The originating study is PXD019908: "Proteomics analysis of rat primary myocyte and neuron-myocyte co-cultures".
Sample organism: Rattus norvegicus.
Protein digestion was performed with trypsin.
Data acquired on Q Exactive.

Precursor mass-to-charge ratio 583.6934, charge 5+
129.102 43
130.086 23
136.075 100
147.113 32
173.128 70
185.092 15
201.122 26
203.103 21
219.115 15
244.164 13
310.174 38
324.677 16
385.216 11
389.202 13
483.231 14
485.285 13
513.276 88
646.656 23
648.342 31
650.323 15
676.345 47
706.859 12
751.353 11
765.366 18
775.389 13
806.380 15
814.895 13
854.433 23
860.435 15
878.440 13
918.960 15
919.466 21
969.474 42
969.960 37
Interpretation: VREQYTTVTEGTHIERPENQHVYK
Match probability: 99%
Formula: C126H196N38O42
Calculated monoisotopic mass: 2913.4369 Da
Precursor error: -2.2 ppm
Explained intensity: 84%
Backbone bonds with an ion: 13 of 23
Species: Rattus norvegicus
Stretches of unproven order: V1-E3, G11-T12, E15-V22
Identified fragments: y1-H2O+ 129.102, y1-NH3+ 130.086, imm. Y 136.075, y1+ 147.113, int TV-CO 173.128, int TT-H2O 185.092, int TV 201.122, int TT 203.103, y2+ 310.174, b3+ 385.216, b6++ 389.202, a4+ 485.285, b4+ 513.276, y16+++ 646.656, a5+ 648.342, y10++ 650.323, b5+ 676.345, y11++ 706.859, y12++ 775.389, y14++ 854.433, b7-H2O+ 860.435, b7+ 878.440, y15++ 918.960, y15++ isotope 919.466, y16++ 969.474